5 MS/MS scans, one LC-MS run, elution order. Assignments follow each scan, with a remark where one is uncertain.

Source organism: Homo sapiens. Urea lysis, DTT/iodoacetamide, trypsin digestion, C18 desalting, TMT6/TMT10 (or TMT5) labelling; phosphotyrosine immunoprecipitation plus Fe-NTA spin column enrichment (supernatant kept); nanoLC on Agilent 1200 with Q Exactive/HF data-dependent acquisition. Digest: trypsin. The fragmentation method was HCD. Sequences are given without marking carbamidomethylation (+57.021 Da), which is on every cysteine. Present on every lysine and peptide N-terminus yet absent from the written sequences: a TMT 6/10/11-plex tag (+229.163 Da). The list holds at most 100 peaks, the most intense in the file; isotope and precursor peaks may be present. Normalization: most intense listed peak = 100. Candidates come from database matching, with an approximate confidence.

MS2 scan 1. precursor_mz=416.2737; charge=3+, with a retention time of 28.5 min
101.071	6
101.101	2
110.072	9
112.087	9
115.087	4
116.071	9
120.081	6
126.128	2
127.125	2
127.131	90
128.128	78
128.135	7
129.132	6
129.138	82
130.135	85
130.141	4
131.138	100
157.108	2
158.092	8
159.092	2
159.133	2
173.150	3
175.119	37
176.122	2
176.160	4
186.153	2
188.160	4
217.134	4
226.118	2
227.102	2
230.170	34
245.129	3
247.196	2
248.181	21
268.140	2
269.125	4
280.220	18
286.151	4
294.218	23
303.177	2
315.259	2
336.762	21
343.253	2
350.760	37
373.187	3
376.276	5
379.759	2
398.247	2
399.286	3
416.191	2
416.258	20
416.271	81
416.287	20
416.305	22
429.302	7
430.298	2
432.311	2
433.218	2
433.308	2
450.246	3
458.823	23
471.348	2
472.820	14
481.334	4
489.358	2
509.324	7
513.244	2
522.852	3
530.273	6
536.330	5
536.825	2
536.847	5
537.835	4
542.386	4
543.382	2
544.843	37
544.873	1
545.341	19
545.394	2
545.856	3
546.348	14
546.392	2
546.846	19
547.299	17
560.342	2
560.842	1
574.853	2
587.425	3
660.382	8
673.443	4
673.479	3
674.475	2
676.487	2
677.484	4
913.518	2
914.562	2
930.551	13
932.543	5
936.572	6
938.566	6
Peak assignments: no ion series assigned
Potential peptides: unidentified

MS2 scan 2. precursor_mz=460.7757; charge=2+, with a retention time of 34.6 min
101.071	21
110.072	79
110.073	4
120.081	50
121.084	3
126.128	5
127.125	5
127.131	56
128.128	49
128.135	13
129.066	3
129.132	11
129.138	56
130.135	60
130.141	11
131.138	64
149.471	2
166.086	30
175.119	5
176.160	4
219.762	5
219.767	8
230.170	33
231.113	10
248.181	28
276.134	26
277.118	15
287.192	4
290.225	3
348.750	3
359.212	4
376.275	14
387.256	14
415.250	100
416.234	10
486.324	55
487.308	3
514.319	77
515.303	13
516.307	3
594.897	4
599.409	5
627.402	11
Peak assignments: no ion series assigned
Potential peptides: no peptide assigned

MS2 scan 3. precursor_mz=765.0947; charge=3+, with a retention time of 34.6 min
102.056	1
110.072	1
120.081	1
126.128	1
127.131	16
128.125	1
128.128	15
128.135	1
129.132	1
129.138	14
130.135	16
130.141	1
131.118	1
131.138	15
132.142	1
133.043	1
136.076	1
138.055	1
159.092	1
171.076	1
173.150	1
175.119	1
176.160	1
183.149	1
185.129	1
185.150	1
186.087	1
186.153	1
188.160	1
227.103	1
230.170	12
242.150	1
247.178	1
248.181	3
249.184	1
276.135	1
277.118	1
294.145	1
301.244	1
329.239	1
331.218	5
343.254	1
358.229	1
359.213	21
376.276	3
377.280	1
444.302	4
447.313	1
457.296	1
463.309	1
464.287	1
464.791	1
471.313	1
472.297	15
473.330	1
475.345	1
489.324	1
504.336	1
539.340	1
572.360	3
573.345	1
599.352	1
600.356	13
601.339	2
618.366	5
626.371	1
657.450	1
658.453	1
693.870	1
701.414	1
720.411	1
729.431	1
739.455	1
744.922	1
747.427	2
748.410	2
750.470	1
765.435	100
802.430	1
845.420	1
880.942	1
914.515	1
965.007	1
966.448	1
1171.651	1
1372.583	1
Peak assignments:
y1: 175.119
y3: 444.302
y4: 572.360
b1: 359.213
b2: 472.297
b3: 600.356
a1: 331.218
int LQ: 242.150
E immonium: 102.056
Y immonium: 136.076
tag ion: 230.170
reporter ion: 126.128
reporter ion: 127.131
reporter ion: 128.125
reporter ion: 128.128
reporter ion: 128.135
reporter ion: 129.132
reporter ion: 129.138
reporter ion: 130.135
reporter ion: 130.141
reporter ion: 131.138
reporter ion isotope: 132.142
Potential peptides: {"ELQQKTENYEQRIR": "medium, 75%"}

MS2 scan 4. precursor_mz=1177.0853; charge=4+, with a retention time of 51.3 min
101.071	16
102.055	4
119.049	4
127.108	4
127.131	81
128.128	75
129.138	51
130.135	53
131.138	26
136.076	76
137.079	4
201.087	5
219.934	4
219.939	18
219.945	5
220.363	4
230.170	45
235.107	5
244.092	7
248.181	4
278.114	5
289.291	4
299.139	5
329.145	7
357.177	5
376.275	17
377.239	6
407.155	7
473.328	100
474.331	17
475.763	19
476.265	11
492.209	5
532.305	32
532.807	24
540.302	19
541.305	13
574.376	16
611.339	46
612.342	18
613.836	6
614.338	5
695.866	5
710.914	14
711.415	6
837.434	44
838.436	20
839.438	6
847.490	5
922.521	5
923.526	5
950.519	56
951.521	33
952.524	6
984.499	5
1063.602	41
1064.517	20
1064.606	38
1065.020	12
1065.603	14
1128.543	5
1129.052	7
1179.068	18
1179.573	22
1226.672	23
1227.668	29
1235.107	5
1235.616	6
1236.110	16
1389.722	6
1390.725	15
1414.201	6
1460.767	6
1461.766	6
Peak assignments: no ion series assigned
Potential peptides: not identified

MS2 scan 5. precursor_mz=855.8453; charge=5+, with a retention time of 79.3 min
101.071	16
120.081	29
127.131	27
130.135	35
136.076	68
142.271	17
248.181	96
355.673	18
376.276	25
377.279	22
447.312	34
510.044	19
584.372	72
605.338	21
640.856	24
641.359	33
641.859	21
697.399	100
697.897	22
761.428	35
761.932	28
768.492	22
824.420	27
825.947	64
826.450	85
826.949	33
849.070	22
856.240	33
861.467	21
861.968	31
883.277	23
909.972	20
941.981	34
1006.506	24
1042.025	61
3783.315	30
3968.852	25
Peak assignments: no ion series assigned
Potential peptides: no reliable match